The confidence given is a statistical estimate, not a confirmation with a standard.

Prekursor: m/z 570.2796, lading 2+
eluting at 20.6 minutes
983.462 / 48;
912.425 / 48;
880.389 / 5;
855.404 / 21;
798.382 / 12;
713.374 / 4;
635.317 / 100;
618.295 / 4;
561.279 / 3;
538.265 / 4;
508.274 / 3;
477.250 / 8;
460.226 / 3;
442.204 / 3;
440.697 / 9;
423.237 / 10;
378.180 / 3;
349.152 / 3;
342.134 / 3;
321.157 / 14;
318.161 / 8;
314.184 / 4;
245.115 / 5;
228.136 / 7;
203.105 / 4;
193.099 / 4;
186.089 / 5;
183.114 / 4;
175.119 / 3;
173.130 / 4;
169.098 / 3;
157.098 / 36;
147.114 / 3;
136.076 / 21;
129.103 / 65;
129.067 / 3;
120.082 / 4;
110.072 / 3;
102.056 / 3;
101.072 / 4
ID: GVAGGYPDRTF (0.99)
Molecular formula: C51H74N14O16 | Precursor mass error: +3.4 ppm | Backbone bonds with an ion: 7 of 10 | Order not shown by the fragments: G1-V2, R9-F11
Assignments:
y5: 635.317
a2: 129.103
y8: 912.425
y9: 983.462
b2: 157.098
immonium Y: 136.076
y7: 855.404
y6: 798.382
y3: 423.237
y5^2+: 318.161
b3: 228.136
internal-AGG: 186.089
immonium F: 120.082
y5-17: 618.295
internal-AG-28: 101.072
y4: 538.265
internal-AG: 129.067
prec-18^2+: 561.279
internal-AGGY: 349.152

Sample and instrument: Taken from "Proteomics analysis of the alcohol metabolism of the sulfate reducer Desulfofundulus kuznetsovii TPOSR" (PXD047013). The sample was obtained from Desulfofundulus sp. TPOSR. Conditions of this sample: strain: TPOSR (DSM 110707); genome: GCF_011393055.1; material: cells; treatment: methanol (20 mM) as electron donor; time: mid-exponential phase. For digestion, trypsin was used. For these measurements the instrument was Orbitrap Exploris 480 and fragmentation was done by HCD.